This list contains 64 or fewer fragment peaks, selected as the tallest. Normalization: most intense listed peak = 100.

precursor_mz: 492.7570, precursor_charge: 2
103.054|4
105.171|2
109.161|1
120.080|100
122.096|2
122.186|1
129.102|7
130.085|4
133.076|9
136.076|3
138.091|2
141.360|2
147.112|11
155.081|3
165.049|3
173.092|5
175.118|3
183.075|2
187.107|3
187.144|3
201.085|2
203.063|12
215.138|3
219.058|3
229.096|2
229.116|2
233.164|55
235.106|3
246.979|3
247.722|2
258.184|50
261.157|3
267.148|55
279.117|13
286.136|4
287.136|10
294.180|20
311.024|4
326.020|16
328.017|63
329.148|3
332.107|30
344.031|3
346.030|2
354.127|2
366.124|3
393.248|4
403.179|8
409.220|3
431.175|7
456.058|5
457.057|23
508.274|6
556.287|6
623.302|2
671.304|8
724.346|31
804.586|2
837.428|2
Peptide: FITDDVFK
Certainty: very high, 99%
Runners-up: none
Modified residues: none; Formula: C47H69N9O14; Theoretical neutral mass: 983.4964 Da; Explained intensity: 44%; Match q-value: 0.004
Peaks accounted for:
- imm. F, 120.080
- a2, 233.164
- y6, 724.346
- internal TDD, 332.107
- y2, 294.180
- y1, 147.112
- y1-H2O, 129.102
- internal TDDV, 431.175
- y4, 508.274
- y1-NH3, 130.085
- y3, 393.248
- b2, 261.157
- y5, 623.302
- y7, 837.428

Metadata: Digestion: trypsin. The instrument in this experiment was Q Exactive. These are deconvoluted peaks, so an ion of higher charge, the precursor included, can appear at its 1+ m/z.